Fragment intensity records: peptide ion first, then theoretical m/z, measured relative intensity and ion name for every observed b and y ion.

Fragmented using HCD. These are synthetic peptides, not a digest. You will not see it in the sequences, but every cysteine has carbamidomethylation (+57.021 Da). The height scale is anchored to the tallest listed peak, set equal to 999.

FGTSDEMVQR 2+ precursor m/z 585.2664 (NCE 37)
- 175.12;460 (y1)
- 205.10;559 (b2)
- 303.18;320 (y2)
- 306.14;100 (b3)
- 402.25;370 (y3)
- 533.29;609 (y4)
- 662.33;909 (y5)
- 777.36;729 (y6)
- 864.39;999 (y7)
- 965.44;380 (y8)
- 1022.46;709 (y9)

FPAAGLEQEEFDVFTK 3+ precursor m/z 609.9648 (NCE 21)
- 147.11;50 (y1)
- 245.13;90 (b2)
- 248.16;70 (y2)
- 316.17;60 (b3)
- 378.70;170 (y6²⁺)
- 387.20;110 (b4)
- 395.23;60 (y3)
- 443.22;80 (y7²⁺)
- 444.22;190 (b5)
- 494.30;110 (y4)
- 507.74;60 (y8²⁺)
- 557.31;769 (b6)
- 571.77;150 (y9²⁺)
- 609.32;400 (y5)
- 686.35;999 (b7)
- 756.39;729 (y6)
- 814.41;699 (b8)
- 885.44;669 (y7)
- 943.45;460 (b9)
- 1014.48;420 (y8)
- 1072.49;220 (b10)
- 1142.54;30 (y9)
- 1334.59;80 (b12)

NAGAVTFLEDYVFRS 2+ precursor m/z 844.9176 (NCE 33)
- 106.05;60 (y1)
- 186.09;979 (b2)
- 243.11;949 (b3)
- 262.15;110 (y2)
- 314.15;999 (b4)
- 409.22;170 (y3)
- 413.21;140 (b5)
- 508.29;100 (y4)
- 514.26;110 (b6)
- 661.33;20 (b7)
- 671.35;500 (y5)
- 786.38;260 (y6)
- 915.42;380 (y7)
- 1028.50;420 (y8)
- 1175.57;450 (y9)
- 1276.62;969 (y10)
- 1375.69;400 (y11)
- 1446.73;100 (y12)
- 1503.75;180 (y13)